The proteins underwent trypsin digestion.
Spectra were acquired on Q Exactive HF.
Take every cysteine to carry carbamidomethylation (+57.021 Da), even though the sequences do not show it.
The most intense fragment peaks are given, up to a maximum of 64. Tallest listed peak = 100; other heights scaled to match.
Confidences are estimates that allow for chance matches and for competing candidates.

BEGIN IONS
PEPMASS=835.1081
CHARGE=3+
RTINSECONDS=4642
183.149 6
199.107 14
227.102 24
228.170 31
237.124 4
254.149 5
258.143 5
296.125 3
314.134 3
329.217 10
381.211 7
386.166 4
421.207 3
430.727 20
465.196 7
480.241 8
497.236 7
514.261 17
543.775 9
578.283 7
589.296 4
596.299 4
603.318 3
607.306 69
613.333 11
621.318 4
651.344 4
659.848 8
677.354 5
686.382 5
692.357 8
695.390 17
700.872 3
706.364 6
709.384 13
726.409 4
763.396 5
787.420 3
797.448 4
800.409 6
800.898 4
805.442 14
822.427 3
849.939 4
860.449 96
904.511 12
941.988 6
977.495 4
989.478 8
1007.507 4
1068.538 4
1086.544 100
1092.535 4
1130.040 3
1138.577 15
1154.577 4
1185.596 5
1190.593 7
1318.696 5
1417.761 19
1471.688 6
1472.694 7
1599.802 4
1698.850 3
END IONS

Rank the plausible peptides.
VKTYEAIVKGDNVPEPGVPESFK (very high)

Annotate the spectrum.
{"y3 +SFK": 381.21, "y5 +PE": 607.31, "y6 +V": 706.36, "y7 +G": 763.40, "y8 +P": 860.45, "y8++": 430.73, "y9 +E": 989.48, "y10 +P": 1086.54, "y10++": 543.78, "y11 +V": 1185.60, "y14 +GDN": 1471.69, "y15 +K": 1599.80, "y15++": 800.41, "y16 +V": 1698.85, "y16++": 849.94, "y18++ +AI": 941.99, "y21++ +TYE": 1138.58, "b2 +VK": 228.17, "b3 +T": 329.22, "b5 +YE": 621.32, "b6 +A": 692.36, "b7 +I": 805.44, "b8 +V": 904.51, "b12": 1318.70, "b12++": 659.85, "b13 +V": 1417.76, "b13++": 709.38, "b15++ +PE": 822.43, "y5-H2O": 589.30, "y10-H2O": 1068.54, "b5-H2O": 603.32, "b12-NH3++": 651.34, "b13-NH3++": 700.87, "int(PE-CO)": 199.11, "int(PE)": 227.10, "int(PGV)": 254.15, "int(PES-H2O)": 296.13, "int(PES)": 314.13, "int(GDNV)": 386.17, "int(TYEA)": 465.20, "int(PEPGV)": 480.24, "y14 M+1": 1472.69}